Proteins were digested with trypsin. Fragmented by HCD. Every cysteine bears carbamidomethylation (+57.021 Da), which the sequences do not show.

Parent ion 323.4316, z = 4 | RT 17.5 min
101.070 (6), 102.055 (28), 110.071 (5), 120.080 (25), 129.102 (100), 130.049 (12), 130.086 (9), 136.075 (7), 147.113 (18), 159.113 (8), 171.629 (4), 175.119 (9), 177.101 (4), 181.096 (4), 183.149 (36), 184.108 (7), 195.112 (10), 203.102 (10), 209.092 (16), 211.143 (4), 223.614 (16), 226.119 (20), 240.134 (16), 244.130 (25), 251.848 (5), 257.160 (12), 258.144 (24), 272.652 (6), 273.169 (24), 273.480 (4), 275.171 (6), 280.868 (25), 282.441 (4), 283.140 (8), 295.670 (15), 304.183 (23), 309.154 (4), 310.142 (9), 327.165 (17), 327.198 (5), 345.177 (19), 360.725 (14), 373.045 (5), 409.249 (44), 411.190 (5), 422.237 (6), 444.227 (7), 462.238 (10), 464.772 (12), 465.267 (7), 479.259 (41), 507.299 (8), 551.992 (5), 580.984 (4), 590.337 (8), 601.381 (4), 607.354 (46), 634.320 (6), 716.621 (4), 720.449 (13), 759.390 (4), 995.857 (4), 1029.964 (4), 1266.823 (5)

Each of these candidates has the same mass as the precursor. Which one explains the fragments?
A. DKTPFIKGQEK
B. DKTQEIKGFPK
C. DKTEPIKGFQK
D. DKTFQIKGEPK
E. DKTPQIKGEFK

Option C, DKTEPIKGFQK. Series b and y, matched ions: 3 for A, 4 for B, 13 for C, 3 for D and 3 for E.

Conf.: almost certain, 99%
Annotation: 147.113: y_1 | 275.171: y_2 | 422.237: y_3 | 479.259: y_4 | 240.134: y_4++ | 607.354: y_5 | 304.183: y_5++ | 720.449: y_6 | 360.725: y_6++ | 409.249: y_7++ | 273.169: y_7+++ | 244.130: b_2 | 345.177: b_3 | 129.102: y_1-H2O | 130.086: y_1-NH3 | 257.160: y_2-H2O | 258.144: y_2-NH3 | 462.238: y_4-NH3 | 590.337: y_5-NH3 | 295.670: y_5-NH3++ | 464.772: y_8-H2O++ | 226.119: b_2-H2O | 327.165: b_3-H2O | 183.149: internal PI-CO | 211.143: internal PI | 101.070: Q immonium | 102.055: E immonium | 120.080: F immonium